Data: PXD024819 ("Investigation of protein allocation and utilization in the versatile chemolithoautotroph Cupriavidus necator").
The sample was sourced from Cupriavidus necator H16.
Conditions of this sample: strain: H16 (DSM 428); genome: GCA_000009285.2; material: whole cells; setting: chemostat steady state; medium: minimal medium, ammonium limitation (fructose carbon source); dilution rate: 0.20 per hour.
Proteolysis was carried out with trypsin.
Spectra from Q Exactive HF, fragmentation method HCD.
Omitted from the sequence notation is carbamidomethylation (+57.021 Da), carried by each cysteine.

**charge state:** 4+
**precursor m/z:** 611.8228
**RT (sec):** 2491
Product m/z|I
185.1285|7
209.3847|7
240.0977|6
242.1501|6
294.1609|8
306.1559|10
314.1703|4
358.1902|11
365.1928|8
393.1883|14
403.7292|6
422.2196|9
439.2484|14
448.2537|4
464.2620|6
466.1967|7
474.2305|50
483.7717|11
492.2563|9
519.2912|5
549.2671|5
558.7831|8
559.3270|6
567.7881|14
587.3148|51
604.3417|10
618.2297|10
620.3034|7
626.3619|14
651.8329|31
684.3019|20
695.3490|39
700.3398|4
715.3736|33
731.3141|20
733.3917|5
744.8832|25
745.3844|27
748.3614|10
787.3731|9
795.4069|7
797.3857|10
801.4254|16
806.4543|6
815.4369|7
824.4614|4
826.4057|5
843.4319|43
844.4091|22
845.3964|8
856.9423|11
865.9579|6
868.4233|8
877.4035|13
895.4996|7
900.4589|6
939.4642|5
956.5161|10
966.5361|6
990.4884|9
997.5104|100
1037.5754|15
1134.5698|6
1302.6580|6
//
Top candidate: RTSELQQLVSPAHPLSSAGYFR (very high)
Formula: C108H170N32O33; Calculated monoisotopic mass: 2443.2608 Da; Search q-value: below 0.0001; Species: Cupriavidus necator; Neutral mass: 2443.262 Da; Order not fixed by the main ion series: R1-E4, P11-A12, S17-R22
Peak identities: internal LQ 242.1501, b5(2+) 294.1609, internal PAH 306.1559, b6(2+) 358.1902, internal SPAH 393.1883, b7(2+) 422.2196, b4 474.2305, b9-H2O(2+) 519.2912, y10-H2O(2+) 558.7831, y10(2+) 567.7881, b5 587.3148, y12(2+) 651.8329, y13(2+) 695.3490, y6 700.3398, b6 715.3736, y14(2+) 744.8832, y14(2+) iso1 745.3844, y7 787.3731, y15(2+) 801.4254, a7 815.4369, b7-NH3 826.4057, b7 843.4319, y16-NH3(2+) 856.9423, y8 900.4589, b8 956.5161, y9 997.5104, b9-H2O 1037.5754, y10 1134.5698, y12 1302.6580
Apparently also in the isolation window: RIINEPTAAALAFGM(ox)DK (3+), giving y4 466.1967, b5 626.3619, y6 684.3019, y7 797.3857, b7 824.4614, y8 868.4233, b8 895.4996, y9 939.4642, b9 966.5361